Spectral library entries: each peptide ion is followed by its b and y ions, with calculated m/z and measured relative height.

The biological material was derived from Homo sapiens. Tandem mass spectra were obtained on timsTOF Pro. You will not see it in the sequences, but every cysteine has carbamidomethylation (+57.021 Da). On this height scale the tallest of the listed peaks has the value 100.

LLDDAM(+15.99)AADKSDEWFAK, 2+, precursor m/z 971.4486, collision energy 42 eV
```
218.150 -- 100.00 (y2)
365.218 -- 90.72 (y3)
551.298 -- 76.27 (y4)
342.202 -- 72.17 (b3)
817.376 -- 69.09 (b8)
457.229 -- 68.02 (b4)
795.367 -- 59.81 (y6)
528.266 -- 57.71 (b5)
882.399 -- 51.56 (y7)
746.339 -- 50.54 (b7)
932.403 -- 46.39 (b9)
1125.521 -- 45.36 (y9)
680.340 -- 43.31 (y5)
1196.558 -- 29.91 (y10)
1391.599 -- 26.81 (b13)
1010.494 -- 24.74 (y8)
1262.557 -- 21.66 (b12)
1414.631 -- 11.34 (y12)
```

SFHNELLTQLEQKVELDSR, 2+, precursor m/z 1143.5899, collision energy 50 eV
```
262.151 -- 100.00 (y2)
486.210 -- 98.29 (b4)
1445.759 -- 98.29 (y12)
619.305 -- 94.92 (y5)
974.527 -- 84.77 (y8)
846.468 -- 79.64 (y7)
1070.526 -- 79.64 (b9)
1183.611 -- 77.98 (b10)
615.252 -- 67.77 (b5)
728.336 -- 61.04 (b6)
841.420 -- 54.25 (b7)
490.262 -- 47.46 (y4)
1216.653 -- 42.38 (y10)
942.468 -- 20.34 (b8)
```

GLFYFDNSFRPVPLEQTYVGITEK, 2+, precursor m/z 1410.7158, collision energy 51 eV
```
547.309 -- 100.00 (y5)
377.203 -- 50.00 (y3)
646.377 -- 34.33 (y6)
910.488 -- 20.15 (y8)
1247.584 -- 17.16 (b10)
743.340 -- 8.21 (b6)
```

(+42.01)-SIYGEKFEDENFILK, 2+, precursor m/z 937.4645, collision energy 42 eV
```
260.197 -- 100.00 (y2)
634.392 -- 62.35 (y5)
520.349 -- 54.44 (y4)
592.261 -- 54.44 (b5)
373.281 -- 50.49 (y3)
1111.494 -- 48.51 (b9)
1501.648 -- 46.53 (b12)
406.197 -- 44.56 (b3)
1354.580 -- 40.60 (b11)
763.435 -- 38.62 (y6)
243.134 -- 37.62 (b2)
867.425 -- 37.62 (b7)
1154.573 -- 37.62 (y9)
996.467 -- 35.64 (b8)
1240.537 -- 35.64 (b10)
1631.795 -- 32.67 (y13)
720.356 -- 26.73 (b6)
1007.504 -- 24.76 (y8)
1282.668 -- 21.78 (y10)
878.462 -- 12.87 (y7)
```

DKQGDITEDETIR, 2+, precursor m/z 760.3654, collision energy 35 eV
```
1148.543 -- 100.00 (y10)
863.411 -- 95.12 (y7)
762.363 -- 82.62 (y6)
244.129 -- 63.04 (b2)
518.293 -- 54.88 (y4)
657.320 -- 54.88 (b6)
372.188 -- 40.77 (b3)
1091.521 -- 35.86 (y9)
389.251 -- 33.15 (y3)
544.236 -- 32.62 (b5)
758.368 -- 31.52 (b7)
1002.437 -- 29.88 (b9)
1131.480 -- 29.88 (b10)
1276.602 -- 26.10 (y11)
976.495 -- 25.00 (y8)
633.320 -- 23.36 (y5)
429.209 -- 17.40 (b4)
887.411 -- 13.05 (b8)
288.203 -- 5.98 (y2)
```

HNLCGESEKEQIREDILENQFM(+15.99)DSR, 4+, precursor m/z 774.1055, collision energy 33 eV
```
262.151 -- 100.00 (y2)
457.195 -- 94.38 (y7(2+))
671.282 -- 81.30 (y5)
582.245 -- 79.44 (b5)
356.148 -- 74.76 (b6(2+))
399.664 -- 72.90 (b7(2+))
524.213 -- 61.67 (y4)
336.145 -- 60.74 (y5(2+))
592.754 -- 59.81 (b10(2+))
711.288 -- 58.89 (b6)
1084.026 -- 58.89 (y17(2+))
1026.494 -- 57.96 (b17(2+))
578.259 -- 57.03 (y9(2+))
969.952 -- 57.03 (b16(2+))
1091.016 -- 56.05 (b18(2+))
927.362 -- 54.20 (b8)
798.320 -- 51.42 (b7)
913.410 -- 50.49 (b15(2+))
913.383 -- 46.73 (y7)
252.109 -- 45.80 (b2)
1042.426 -- 45.80 (y8)
365.193 -- 43.92 (b3)
377.178 -- 42.07 (y3)
799.340 -- 41.11 (y6)
1019.979 -- 41.11 (y16(2+))
1148.547 -- 39.26 (y18(2+))
1192.063 -- 37.38 (y19(2+))
1148.037 -- 29.91 (b19(2+))
525.224 -- 25.24 (b4)
1212.066 -- 13.09 (b20(2+))
1055.458 -- 10.28 (b9)
1155.510 -- 9.34 (y9)
```

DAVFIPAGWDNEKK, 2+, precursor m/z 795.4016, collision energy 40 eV
```
286.140 -- 100.00 (b3)
1044.511 -- 61.91 (y9)
433.208 -- 60.40 (b4)
518.293 -- 24.63 (y4)
546.292 -- 21.47 (b5)
876.421 -- 18.10 (y7)
633.320 -- 13.89 (y5)
819.400 -- 12.84 (y6)
957.483 -- 12.21 (b9)
1157.595 -- 10.95 (y10)
1304.663 -- 10.11 (y11)
187.071 -- 9.69 (b2)
947.458 -- 8.21 (y8)
1403.732 -- 4.21 (y12)
771.404 -- 2.53 (b8)
```

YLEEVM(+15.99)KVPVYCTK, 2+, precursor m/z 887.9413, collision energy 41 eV
```
406.197 -- 100.00 (b3)
277.155 -- 92.77 (b2)
408.191 -- 68.12 (y3)
248.160 -- 63.77 (y2)
571.254 -- 49.27 (y4)
535.240 -- 46.39 (b4)
781.344 -- 36.23 (b6)
994.539 -- 34.79 (y8)
767.376 -- 15.94 (y6)
```

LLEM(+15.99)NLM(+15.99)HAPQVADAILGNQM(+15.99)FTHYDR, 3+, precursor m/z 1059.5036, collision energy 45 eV
```
543.260 -- 100.00 (b9(2+))
642.775 -- 90.48 (y10(2+))
740.868 -- 83.79 (b13(2+))
1113.478 -- 82.86 (y8)
655.815 -- 69.53 (b11(2+))
557.243 -- 67.63 (y8(2+))
833.900 -- 66.65 (b15(2+))
691.316 -- 64.75 (y5)
590.268 -- 63.82 (y4)
614.264 -- 60.01 (y9(2+))
1170.063 -- 56.20 (b21(2+))
1284.543 -- 56.20 (y10)
1014.475 -- 53.32 (b8)
290.146 -- 50.49 (y2)
1150.547 -- 50.49 (y20(2+))
730.380 -- 48.56 (b6)
791.378 -- 48.56 (y13(2+))
1032.516 -- 47.61 (b19(2+))
1046.500 -- 46.66 (y18(2+))
985.420 -- 43.80 (y7)
1082.018 -- 43.80 (y19(2+))
755.859 -- 42.85 (y12(2+))
946.984 -- 41.89 (b17(2+))
1397.627 -- 41.89 (y11)
503.253 -- 40.94 (b4)
453.209 -- 39.99 (y3)
975.495 -- 39.99 (b18(2+))
1227.521 -- 39.99 (y9)
1501.696 -- 39.99 (b26(2+))
890.442 -- 39.04 (b16(2+))
798.381 -- 36.18 (b14(2+))
1444.182 -- 34.28 (b25(2+))
1696.775 -- 31.42 (y14)
1409.692 -- 30.47 (b12)
1510.711 -- 30.47 (y12)
705.349 -- 28.56 (b12(2+))
877.416 -- 27.61 (b7)
838.384 -- 25.71 (y6)
356.218 -- 23.80 (b3)
1337.629 -- 22.85 (y23(2+))
1085.512 -- 21.90 (b9)
699.317 -- 9.52 (y11(2+))
1310.623 -- 9.52 (b11)
```

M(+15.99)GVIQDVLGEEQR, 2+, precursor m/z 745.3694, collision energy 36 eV
```
945.464 -- 100.00 (y8)
304.133 -- 73.10 (b3)
432.220 -- 69.24 (y3)
618.284 -- 49.05 (y5)
303.178 -- 43.26 (y2)
561.263 -- 43.26 (y4)
205.064 -- 39.43 (b2)
929.476 -- 33.64 (b9)
545.275 -- 31.74 (b5)
417.217 -- 30.76 (b4)
1073.522 -- 24.04 (y9)
731.368 -- 21.15 (y6)
830.437 -- 20.19 (y7)
872.455 -- 19.23 (b8)
1186.606 -- 11.54 (y10)
660.302 -- 9.61 (b6)
```

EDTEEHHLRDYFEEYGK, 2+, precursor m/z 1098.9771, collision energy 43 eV
```
1262.540 -- 100.00 (b10)
367.198 -- 98.78 (y3)
1319.627 -- 92.58 (y10)
772.351 -- 74.07 (y6)
475.167 -- 66.65 (b4)
496.240 -- 54.30 (y4)
1050.442 -- 44.43 (y8)
1147.513 -- 43.21 (b9)
935.415 -- 41.97 (y7)
878.328 -- 25.93 (b7)
604.210 -- 17.29 (b5)
1206.543 -- 12.35 (y9)
```

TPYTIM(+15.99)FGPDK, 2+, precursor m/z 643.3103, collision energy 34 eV
```
924.450 -- 100.00 (y8)
823.402 -- 94.19 (y7)
710.318 -- 91.26 (y6)
359.193 -- 72.66 (y3)
416.214 -- 66.85 (y4)
362.171 -- 50.00 (b3)
1087.513 -- 47.68 (y9)
463.219 -- 32.57 (b4)
563.282 -- 31.40 (y5)
723.338 -- 29.08 (b6)
1139.508 -- 15.70 (b10)
576.303 -- 12.79 (b5)
927.428 -- 7.56 (b8)
```

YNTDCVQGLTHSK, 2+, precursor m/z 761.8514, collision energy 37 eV
```
472.251 -- 100.00 (y4)
642.357 -- 87.99 (y6)
770.416 -- 66.65 (y7)
278.114 -- 53.56 (b2)
371.204 -- 50.83 (y3)
869.484 -- 47.53 (y8)
1029.515 -- 44.26 (y9)
494.188 -- 29.52 (b4)
234.145 -- 28.96 (y2)
881.346 -- 25.68 (b7)
379.161 -- 25.15 (b3)
1144.542 -- 24.05 (y10)
753.287 -- 22.95 (b6)
654.219 -- 18.58 (b5)
1359.632 -- 15.84 (y12)
938.367 -- 15.30 (b8)
1245.589 -- 13.11 (y11)
585.336 -- 11.47 (y5)
1152.499 -- 5.47 (b10)
```

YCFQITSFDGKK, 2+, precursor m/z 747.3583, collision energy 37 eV
```
599.228 -- 100.00 (b4)
782.404 -- 57.96 (y7)
1023.547 -- 50.78 (y9)
275.208 -- 44.43 (y2)
324.101 -- 42.85 (b2)
681.357 -- 41.26 (y6)
471.170 -- 40.48 (b3)
1347.604 -- 33.33 (b11)
594.325 -- 25.39 (y5)
1170.615 -- 24.60 (y10)
712.312 -- 19.84 (b5)
895.488 -- 18.25 (y8)
447.256 -- 7.93 (y4)
```